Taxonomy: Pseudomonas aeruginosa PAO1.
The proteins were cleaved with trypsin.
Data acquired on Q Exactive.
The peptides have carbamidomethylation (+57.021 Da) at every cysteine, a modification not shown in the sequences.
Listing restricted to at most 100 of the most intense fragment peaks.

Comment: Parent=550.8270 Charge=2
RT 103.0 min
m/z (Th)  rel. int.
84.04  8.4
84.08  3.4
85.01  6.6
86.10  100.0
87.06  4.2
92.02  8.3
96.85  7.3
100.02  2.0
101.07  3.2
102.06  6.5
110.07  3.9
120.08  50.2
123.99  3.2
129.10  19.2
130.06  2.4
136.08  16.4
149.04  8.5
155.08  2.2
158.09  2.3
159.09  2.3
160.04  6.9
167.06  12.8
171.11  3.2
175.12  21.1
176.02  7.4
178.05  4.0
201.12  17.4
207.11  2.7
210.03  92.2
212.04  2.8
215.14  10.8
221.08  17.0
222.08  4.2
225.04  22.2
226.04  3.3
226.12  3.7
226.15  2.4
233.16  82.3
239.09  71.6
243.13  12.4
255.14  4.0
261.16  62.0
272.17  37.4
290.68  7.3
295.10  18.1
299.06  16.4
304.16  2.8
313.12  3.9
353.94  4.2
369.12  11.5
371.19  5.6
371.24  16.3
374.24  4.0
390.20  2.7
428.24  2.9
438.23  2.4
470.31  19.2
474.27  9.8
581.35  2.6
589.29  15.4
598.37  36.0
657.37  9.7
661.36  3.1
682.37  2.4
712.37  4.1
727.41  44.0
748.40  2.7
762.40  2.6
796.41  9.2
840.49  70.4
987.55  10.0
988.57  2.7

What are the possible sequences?
LFLEQVVPR
How sure: confident, 99%

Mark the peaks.
175.12 → y1+
272.17 → y2+
371.24 → y3+
470.31 → y4+
598.37 → y5+
727.41 → y6+
840.49 → y7+
261.16 → b2+
374.24 → b3+
158.09 → y1-NH3+
255.14 → y2-NH3+
233.16 → a2+
215.14 → int(LE-CO)
243.13 → int(LE)
371.19 → int(LEQ)
84.04 → immonium E-H2O
86.10 → immonium L/I
101.07 → immonium Q
102.06 → immonium E
120.08 → immonium F

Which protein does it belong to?
Luciferase-like domain-containing protein (PA4155, Q9HWM6), residues 404 to 412.

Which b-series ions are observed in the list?
b2 and b3.

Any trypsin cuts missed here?
None.